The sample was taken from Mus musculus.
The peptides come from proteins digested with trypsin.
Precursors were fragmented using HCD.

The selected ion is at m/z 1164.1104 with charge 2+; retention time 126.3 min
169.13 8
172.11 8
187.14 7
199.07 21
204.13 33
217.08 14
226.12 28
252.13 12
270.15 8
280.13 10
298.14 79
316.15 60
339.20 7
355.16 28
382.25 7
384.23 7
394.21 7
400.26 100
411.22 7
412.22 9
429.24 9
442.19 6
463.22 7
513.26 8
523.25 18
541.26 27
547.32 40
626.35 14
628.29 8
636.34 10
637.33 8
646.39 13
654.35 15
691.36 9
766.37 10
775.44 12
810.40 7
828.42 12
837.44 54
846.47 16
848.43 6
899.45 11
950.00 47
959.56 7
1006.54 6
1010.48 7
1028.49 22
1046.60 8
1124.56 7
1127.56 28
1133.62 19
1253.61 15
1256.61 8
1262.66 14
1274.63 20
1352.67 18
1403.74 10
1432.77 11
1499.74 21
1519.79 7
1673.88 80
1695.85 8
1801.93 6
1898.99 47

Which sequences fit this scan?
ESVLPGAPGSGLESSLAEVFPVGK (almost certain)

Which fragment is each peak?
204.13 -> y2; 400.26 -> y4; 547.32 -> y5; 646.39 -> y6; 775.44 -> y7; 846.47 -> y8; 959.56 -> y9; 1046.60 -> y10; 1133.62 -> y11; 1262.66 -> y12; 1432.77 -> y14; 1673.88 -> y17; 837.44 -> y17^2+; 1801.93 -> y19; 1898.99 -> y20; 950.00 -> y20^2+; 1006.54 -> y21^2+; 217.08 -> b2; 316.15 -> b3; 429.24 -> b4; 654.35 -> b7; 382.25 -> y4-H2O; 199.07 -> b2-H2O; 298.14 -> b3-H2O; 411.22 -> b4-H2O; 636.34 -> b7-H2O; 626.35 -> a7; 226.12 -> PGA internal; 339.20 -> LPGA internal; 412.22 -> PGSGL internal; 541.26 -> PGSGLE internal